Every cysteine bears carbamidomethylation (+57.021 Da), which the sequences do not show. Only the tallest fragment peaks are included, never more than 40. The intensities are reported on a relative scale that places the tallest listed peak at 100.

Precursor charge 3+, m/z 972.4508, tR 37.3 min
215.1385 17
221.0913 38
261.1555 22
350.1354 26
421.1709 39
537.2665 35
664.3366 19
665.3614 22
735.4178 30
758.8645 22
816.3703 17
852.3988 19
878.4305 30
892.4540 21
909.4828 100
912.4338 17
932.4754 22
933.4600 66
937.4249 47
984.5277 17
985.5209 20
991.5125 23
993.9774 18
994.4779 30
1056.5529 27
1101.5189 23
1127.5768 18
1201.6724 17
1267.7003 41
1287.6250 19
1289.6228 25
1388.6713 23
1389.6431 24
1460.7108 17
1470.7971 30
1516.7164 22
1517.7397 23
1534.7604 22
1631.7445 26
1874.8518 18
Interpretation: GYEAMYTLLGNAN[Deamidated]GATCAFPFKFENK, 98%
Intensity explained: 54% | Cleavages seen: 15 of 25 | Source protein: Macrophage mannose receptor 1 (MRC1, P22897) | Species: Homo sapiens | Measured neutral mass: 2914.331 Da
Assigned peaks: 261.1555 -> y2, 537.2665 -> y4, 665.3614 -> y5, 909.4828 -> y7, 1056.5529 -> y8, 1127.5768 -> y9, 1287.6250 -> y10, 1388.6713 -> y11, 1516.7164 -> y13, 758.8645 -> y13^2, 1631.7445 -> y14, 816.3703 -> y14^2, 937.4249 -> y17^2, 993.9774 -> y18^2, 221.0913 -> b2, 350.1354 -> b3, 421.1709 -> b4, 892.4540 -> y7-NH3, 215.1385 -> internal-TL, 994.4779 -> y18^2+i

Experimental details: Sample organism: Homo sapiens. Conditions of this sample: material: extracellular vesicles from monocyte-derived macrophages. The sample was digested using trypsin. Fragmentation was carried out by HCD.